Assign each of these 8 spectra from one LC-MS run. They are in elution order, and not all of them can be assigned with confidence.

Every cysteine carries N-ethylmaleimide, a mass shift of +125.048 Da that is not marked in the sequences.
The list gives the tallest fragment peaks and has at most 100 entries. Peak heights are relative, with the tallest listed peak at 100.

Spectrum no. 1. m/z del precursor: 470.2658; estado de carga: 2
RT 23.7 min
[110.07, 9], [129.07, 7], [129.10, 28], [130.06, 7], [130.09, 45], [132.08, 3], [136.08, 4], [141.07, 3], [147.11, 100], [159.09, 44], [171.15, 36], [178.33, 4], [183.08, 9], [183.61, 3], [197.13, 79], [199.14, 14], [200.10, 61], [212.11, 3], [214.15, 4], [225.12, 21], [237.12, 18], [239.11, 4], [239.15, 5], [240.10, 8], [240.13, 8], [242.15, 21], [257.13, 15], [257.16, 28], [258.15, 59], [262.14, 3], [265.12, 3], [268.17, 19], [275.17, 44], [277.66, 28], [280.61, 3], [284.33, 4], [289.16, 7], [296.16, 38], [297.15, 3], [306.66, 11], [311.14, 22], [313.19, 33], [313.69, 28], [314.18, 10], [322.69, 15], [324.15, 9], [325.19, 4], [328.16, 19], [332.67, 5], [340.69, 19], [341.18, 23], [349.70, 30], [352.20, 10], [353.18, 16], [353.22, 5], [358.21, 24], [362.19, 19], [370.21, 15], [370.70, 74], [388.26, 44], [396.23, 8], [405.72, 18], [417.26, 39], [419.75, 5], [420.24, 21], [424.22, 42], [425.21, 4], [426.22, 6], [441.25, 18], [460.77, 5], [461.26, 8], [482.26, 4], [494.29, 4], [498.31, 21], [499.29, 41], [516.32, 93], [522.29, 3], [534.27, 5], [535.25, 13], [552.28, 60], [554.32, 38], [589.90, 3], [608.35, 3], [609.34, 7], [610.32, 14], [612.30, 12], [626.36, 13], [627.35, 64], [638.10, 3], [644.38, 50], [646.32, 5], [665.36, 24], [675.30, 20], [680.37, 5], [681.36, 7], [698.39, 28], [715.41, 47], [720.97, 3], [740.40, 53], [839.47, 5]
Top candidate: [Glu->pyro-Glu]-ELAQQIQK
Estimated confidence: medium, 75%
Peak labels:
147.11 → y1
516.32 → y4
197.13 → a2
627.35 → y5-17
200.10 → internal AQ
552.28 → b5
258.15 → y2-17
644.38 → y5
715.41 → y6
130.09 → y1-17
388.26 → y3
275.17 → y2
424.22 → b4
499.29 → y4-17
296.16 → b3
313.19 → internal LAQ
349.70 → y6-17(2+)
257.16 → y2-18
129.10 → y1-18
698.39 → y6-17
665.36 → b6
358.21 → y6(2+)
498.31 → y4-18
225.12 → b2
242.15 → internal QI
328.16 → internal AQQ
268.17 → a3
441.25 → internal LAQQ
257.13 → internal QQ
322.69 → y5(2+)
370.21 → internal QQI
535.25 → b5-17
314.18 → y5-17(2+)
396.23 → a4
461.26 → precursor-18(2+)
534.27 → b5-18
214.15 → internal QI-28

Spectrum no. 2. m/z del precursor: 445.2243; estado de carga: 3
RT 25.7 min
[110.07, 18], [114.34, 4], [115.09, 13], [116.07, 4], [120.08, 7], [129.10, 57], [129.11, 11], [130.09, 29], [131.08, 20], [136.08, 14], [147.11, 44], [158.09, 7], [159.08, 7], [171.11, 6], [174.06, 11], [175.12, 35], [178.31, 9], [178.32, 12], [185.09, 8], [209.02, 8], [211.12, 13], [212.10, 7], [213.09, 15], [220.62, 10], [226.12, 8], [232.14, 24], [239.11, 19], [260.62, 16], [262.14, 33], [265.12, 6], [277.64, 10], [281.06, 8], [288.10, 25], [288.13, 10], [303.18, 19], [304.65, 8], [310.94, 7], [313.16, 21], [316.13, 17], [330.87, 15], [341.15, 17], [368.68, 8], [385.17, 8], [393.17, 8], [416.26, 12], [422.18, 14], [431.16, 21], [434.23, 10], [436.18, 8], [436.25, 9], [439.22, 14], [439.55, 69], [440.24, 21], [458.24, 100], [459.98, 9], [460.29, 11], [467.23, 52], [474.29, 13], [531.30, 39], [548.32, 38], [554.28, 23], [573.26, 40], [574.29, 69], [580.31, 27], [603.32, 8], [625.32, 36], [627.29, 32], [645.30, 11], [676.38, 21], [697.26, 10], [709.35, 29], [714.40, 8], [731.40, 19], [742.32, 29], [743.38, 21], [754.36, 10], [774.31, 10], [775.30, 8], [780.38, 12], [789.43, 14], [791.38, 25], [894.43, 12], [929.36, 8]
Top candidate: QQLD[Dehydrated]LEANHQR
Estimated confidence: medium, 75%
Runners-up: QQLDLE[Dehydrated]ANHQR, very low, 10%
Positional isomers that this scan does not fully resolve.
Peak labels (best match):
439.55 → precursor-17(3+)
467.23 → b4
625.32 → y5
175.12 → y1
709.35 → b6
580.31 → b5
554.28 → y4
313.16 → y5(2+)
440.24 → y3
239.11 → b2-18
303.18 → y2
110.07 → imm. H
439.22 → precursor-18(3+)
780.38 → b7
894.43 → b8
129.11 → imm. R
434.23 → y7(2+)
277.64 → y4(2+)
754.36 → y6
220.62 → y3(2+)
368.68 → y6-18(2+)
304.65 → y5-17(2+)
158.09 → y1-17

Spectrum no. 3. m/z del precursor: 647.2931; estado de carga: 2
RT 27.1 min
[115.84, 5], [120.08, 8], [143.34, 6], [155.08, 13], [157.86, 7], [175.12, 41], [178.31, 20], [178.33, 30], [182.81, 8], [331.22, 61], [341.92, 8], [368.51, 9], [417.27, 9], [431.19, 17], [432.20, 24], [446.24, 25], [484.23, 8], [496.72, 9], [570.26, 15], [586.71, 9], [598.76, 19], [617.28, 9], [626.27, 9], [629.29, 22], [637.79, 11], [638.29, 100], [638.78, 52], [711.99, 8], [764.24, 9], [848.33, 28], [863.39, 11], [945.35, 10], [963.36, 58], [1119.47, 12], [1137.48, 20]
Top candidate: PGFEGSGTDDRR
Estimated confidence: high, 99%
Chemical formula: C52H80N18O21
Theoretical neutral mass: 1292.5745 Da
Intensity explained: 71%
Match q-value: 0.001
Cleavage: one end was not made by the enzyme
Peak labels:
638.29 → precursor-18(2+)
331.22 → y2
963.36 → b10
638.78 → precursor-17(2+)
175.12 → y1
848.33 → b9
446.24 → y3
432.20 → y8(2+)
598.76 → y11(2+)
431.19 → b4
570.26 → y10(2+)
155.08 → b2
1119.47 → b11
863.39 → y8
945.35 → b10-18
496.72 → y9(2+)
120.08 → imm. F

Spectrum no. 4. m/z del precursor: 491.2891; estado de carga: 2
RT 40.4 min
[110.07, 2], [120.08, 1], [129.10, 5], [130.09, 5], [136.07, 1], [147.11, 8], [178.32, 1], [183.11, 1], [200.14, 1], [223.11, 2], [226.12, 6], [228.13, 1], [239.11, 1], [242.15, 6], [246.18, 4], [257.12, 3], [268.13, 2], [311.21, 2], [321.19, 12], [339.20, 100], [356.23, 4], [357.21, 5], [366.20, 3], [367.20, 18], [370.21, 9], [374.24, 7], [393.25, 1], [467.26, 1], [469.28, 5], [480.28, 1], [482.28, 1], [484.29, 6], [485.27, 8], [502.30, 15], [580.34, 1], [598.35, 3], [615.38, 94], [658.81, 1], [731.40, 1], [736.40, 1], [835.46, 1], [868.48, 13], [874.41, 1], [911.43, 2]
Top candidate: LD[Dehydrated]GVIQQVK
Estimated confidence: fairly high, 90%
Chemical formula: C44H76N12O13
Theoretical neutral mass: 980.5655 Da
Intensity explained: 89%
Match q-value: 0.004
Peak labels:
339.20 → a4
615.38 → y5
367.20 → b4
502.30 → y4
868.48 → y8
370.21 → internal IQQ
147.11 → y1
485.27 → y4-17
374.24 → y3
484.29 → y4-18
242.15 → internal IQ
130.09 → y1-17
357.21 → y3-17
469.28 → internal VIQQ
129.10 → y1-18
246.18 → y2
356.23 → y3-18
598.35 → y5-17
257.12 → internal QQ
268.13 → b3
736.40 → b7
200.14 → internal QV-28
482.28 → precursor-18(2+)
228.13 → internal QV
183.11 → a2
480.28 → b5
835.46 → b8

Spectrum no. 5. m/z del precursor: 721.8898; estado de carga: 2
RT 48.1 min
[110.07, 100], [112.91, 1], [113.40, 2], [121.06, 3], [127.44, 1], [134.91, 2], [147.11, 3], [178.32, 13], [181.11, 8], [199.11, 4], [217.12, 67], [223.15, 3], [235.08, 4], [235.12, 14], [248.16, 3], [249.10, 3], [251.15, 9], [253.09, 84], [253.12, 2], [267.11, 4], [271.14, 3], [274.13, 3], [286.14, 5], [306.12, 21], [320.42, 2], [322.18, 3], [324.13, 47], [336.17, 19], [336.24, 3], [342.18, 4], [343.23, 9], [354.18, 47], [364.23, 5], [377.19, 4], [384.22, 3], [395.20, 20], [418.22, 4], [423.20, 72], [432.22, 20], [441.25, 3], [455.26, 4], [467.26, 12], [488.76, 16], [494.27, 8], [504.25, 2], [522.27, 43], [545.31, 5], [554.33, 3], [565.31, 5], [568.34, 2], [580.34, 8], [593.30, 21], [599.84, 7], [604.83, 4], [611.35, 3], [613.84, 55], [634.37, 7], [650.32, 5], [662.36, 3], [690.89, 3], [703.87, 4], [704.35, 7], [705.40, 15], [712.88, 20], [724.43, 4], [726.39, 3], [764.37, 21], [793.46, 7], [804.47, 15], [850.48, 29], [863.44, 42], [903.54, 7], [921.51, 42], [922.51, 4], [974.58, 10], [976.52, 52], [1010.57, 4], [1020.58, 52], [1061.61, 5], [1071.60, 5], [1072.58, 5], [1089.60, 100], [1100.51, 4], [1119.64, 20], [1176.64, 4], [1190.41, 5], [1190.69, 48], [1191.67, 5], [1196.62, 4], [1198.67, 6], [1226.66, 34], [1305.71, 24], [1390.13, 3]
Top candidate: HDAVVAGNVLIHPT
Estimated confidence: low, 50%
Runners-up: HDAVVAGNVIIHPT, low, 50%
I/L variants: identical fragment masses.
Peak labels (best match):
110.07 → imm. H
1089.60 → b11
253.09 → b2
423.20 → b4
217.12 → y2
613.84 → b12(2+)
1020.58 → y10
976.52 → b10
1190.69 → y12
324.13 → b3
354.18 → y3
522.27 → b5
863.44 → b9
921.51 → y9
1226.66 → b12
850.48 → y8
1305.71 → y13
593.30 → b6
764.37 → b8
306.12 → b3-18
432.22 → b9(2+)
1119.64 → y11
395.20 → a4
336.17 → y3-18
488.76 → b10(2+)
235.12 → internal HP
467.26 → y4
251.15 → internal IH
580.34 → y5
494.27 → a5
793.46 → y7
1198.67 → a12
1071.60 → b11-18
545.31 → b11(2+)
286.14 → internal DAV
650.32 → b7
364.23 → internal LIH
565.31 → a6
1072.58 → b11-17
1061.61 → a11
235.08 → b2-18
604.83 → b12-18(2+)
342.18 → internal VAGN
199.11 → y2-18
271.14 → internal GNV
384.22 → internal GNVL
223.15 → internal IH-28
662.36 → b13(2+)
504.25 → b5-18

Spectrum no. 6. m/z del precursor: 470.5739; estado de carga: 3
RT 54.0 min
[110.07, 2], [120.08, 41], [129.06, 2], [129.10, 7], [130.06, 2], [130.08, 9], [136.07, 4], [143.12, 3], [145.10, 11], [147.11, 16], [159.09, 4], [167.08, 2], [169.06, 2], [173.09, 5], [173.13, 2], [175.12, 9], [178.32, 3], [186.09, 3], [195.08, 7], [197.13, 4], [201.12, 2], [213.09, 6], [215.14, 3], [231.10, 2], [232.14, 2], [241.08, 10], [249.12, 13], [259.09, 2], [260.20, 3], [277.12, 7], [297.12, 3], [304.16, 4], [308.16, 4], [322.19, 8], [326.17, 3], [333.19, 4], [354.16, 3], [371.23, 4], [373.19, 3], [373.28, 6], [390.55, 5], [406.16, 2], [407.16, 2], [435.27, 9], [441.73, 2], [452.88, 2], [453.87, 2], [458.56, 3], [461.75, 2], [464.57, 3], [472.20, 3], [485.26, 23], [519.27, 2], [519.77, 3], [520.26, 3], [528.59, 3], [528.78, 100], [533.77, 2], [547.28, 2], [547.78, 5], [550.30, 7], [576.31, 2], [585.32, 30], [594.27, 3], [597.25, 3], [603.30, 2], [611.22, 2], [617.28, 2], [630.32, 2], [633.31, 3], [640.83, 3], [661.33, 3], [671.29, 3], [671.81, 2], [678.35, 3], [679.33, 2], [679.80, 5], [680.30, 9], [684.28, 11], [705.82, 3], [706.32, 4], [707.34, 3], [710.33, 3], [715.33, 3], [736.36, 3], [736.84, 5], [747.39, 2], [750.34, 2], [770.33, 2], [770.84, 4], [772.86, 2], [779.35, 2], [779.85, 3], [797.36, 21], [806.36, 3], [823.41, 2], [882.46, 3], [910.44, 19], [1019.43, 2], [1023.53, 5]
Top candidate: EE[Dehydrated]LSCRPDLIK
Estimated confidence: low, 50%
Runners-up: EELS[Dehydrated]CRPDLIK, very low, 30%; E[Dehydrated]ELSCRPDLIK, very low, 5%
Positional isomers that this scan does not fully resolve.
Peak labels (best match):
528.78 → y8(2+)
585.32 → y9(2+)
485.26 → y7(2+)
147.11 → y1
241.08 → b2
130.08 → y1-17
129.10 → y1-18
213.09 → a2
373.28 → y3
390.55 → y9(3+)
371.23 → y6(2+)
519.77 → y8-18(2+)
520.26 → y8-17(2+)
326.17 → a3
640.83 → y10(2+)
260.20 → y2
354.16 → b3
472.20 → internal SCR
464.57 → precursor-18(3+)
576.31 → y9-18(2+)
1019.43 → b8-18

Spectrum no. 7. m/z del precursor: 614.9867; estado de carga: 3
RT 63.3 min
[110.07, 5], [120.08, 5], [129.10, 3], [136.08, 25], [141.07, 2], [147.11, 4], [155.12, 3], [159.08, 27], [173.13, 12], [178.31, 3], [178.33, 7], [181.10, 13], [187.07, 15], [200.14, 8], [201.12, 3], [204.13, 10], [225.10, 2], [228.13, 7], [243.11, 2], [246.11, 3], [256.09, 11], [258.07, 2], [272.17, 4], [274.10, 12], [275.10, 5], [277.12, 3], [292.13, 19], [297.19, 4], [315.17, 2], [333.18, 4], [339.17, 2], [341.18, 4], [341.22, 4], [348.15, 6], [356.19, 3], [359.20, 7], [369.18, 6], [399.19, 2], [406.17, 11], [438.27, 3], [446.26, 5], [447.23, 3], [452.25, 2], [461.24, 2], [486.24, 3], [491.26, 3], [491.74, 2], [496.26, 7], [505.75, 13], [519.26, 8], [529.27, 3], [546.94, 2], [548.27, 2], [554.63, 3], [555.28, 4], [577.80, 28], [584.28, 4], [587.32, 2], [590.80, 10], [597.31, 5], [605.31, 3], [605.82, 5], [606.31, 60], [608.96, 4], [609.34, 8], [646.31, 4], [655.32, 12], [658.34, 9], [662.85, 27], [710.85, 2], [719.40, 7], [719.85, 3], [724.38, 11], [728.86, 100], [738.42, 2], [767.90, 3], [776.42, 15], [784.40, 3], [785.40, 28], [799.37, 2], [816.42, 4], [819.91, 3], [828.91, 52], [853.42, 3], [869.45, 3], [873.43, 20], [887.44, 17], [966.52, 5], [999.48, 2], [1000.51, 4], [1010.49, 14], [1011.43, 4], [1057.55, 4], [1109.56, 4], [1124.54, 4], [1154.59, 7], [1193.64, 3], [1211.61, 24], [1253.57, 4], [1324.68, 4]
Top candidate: YQNLIGPGLYDIHSPR
Estimated confidence: high, 99%
Chemical formula: C84H127N23O24
Theoretical neutral mass: 1841.9424 Da
Intensity explained: 36%
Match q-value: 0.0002
Cleavage: one end was not made by the enzyme
Peak labels:
606.31 → y11(2+)
577.80 → y10(2+)
662.85 → y12(2+)
136.08 → imm. Y
1211.61 → y11
292.13 → b2
887.44 → y7
776.42 → y14(2+)
724.38 → y6
406.17 → b3
519.26 → b4
359.20 → y3
719.40 → y13(2+)
496.26 → y4
1154.59 → y10
275.10 → b2-17
110.07 → imm. H
597.31 → y11-18(2+)
1000.51 → y8
1057.55 → y9
272.17 → y2
341.22 → internal NLI
491.26 → a4
767.90 → y14-17(2+)
529.27 → y9(2+)
356.19 → internal QNL

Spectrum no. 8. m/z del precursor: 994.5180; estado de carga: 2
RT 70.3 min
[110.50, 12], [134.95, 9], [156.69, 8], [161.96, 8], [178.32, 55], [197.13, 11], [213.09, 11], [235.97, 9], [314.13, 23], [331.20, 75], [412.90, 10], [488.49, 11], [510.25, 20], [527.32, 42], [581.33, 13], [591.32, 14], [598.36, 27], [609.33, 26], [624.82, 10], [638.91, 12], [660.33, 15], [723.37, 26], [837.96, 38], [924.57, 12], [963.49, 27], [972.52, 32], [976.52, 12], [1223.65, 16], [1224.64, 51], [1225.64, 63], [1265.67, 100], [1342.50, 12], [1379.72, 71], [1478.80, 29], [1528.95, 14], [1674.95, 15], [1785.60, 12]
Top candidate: TPDPVVNPEDLAAAAPVPSK
Estimated confidence: fairly high, 90%
Chemical formula: C88H142N22O30
Theoretical neutral mass: 1987.0262 Da
Intensity explained: 51%
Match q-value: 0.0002
Cleavage: one end was not made by the enzyme
Peak labels:
1265.67 → y13
331.20 → y3
1379.72 → y14
527.32 → y5
837.96 → y17(2+)
598.36 → y6
609.33 → b6
723.37 → b7
314.13 → b3
510.25 → b5
581.33 → y6-17
213.09 → internal PD
197.13 → internal PV

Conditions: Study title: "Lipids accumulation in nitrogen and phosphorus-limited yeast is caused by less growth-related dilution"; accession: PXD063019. Species listed for the study: Yarrowia lipolytica and Rhodotorula toruloides. Sample details: strain: IFO0880; material: cells; method: label-free data-dependent acquisition, Orbitrap Fusion Lumos. Protein digestion was performed with trypsin. The fragments were produced by HCD.